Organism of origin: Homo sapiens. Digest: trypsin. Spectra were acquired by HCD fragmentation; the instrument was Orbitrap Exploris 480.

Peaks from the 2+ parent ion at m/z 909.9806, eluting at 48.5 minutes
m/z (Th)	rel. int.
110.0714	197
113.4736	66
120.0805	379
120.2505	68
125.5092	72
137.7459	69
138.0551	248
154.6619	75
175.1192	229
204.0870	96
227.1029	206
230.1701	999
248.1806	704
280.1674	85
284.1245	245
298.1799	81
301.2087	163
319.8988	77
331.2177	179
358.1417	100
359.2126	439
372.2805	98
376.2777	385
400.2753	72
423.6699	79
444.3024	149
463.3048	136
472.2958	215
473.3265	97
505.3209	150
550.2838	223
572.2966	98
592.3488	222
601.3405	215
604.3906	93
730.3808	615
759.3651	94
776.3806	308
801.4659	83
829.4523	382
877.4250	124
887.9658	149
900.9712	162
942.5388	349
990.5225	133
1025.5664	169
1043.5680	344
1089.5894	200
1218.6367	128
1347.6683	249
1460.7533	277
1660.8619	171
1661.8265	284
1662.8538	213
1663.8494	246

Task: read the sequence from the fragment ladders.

Precursor neutral mass is 1817.947 Da (m/z 909.9806, charge state 2+).

With water plus a proton (19.018) as the starting point, the y ladder from the C-terminus reads:
y1 175.1192: +156.1014 = R
y 550.2838: +375.1646 = residues not identified by this step
y 776.3806: +226.0968 = possibly E + P
y 877.4250: +101.0444 = T
y 990.5225: +113.0975 = L/I
y 1089.5894: +99.0669 = V
y 1218.6367: +129.0473 = E
y 1347.6683: +129.0316 = E
y 1460.7533: +113.0850 = L/I
Step from the final y ion to the whole peptide (MH+): 358.20 = E with the terminal +229.16

The b series is read from the N-terminus and starts from a proton (1.007):
b1 359.2126: +358.2053 = E with the terminal +229.16
b2 472.2958: +113.0832 = L/I
b3 601.3405: +129.0447 = E
b4 730.3808: +129.0403 = E
b5 829.4523: +99.0715 = V
b6 942.5388: +113.0865 = L/I
b7 1043.5680: +101.0292 = T

These steps get as far as [+229.1629]-ELEEVLT<gap 226.0968><gap 375.1646>R, leaving the gaps open. L is written for L/I.

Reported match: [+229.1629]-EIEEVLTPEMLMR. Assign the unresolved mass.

- PE: calculated 226.095, observed 226.0968
- MLM: calculated 375.165, observed 375.1646
Calculated mass 1817.947 Da; observed 1817.947 Da.

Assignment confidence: 99%
Ions assigned: 230.1701 [cleaved tag], 730.3808 [b4], 359.2126 [b1], 829.4523 [b5], 942.5388 [b6], 1043.5680 [b7], 776.3806 [y6], 1460.7533 [y12], 1347.6683 [y11], 175.1192 [y1], 550.2838 [y4], 601.3405 [b3], 472.2958 [b2], 227.1029 [internal PE], 1089.5894 [y9], 331.2177 [a1], 1025.5664 [b7-H2O], 900.9712 [prec-H2O++], 444.3024 [a2], 990.5225 [y8], 1218.6367 [y10], 877.4250 [y7], 358.1417 [internal PEM], 759.3651 [y6-NH3]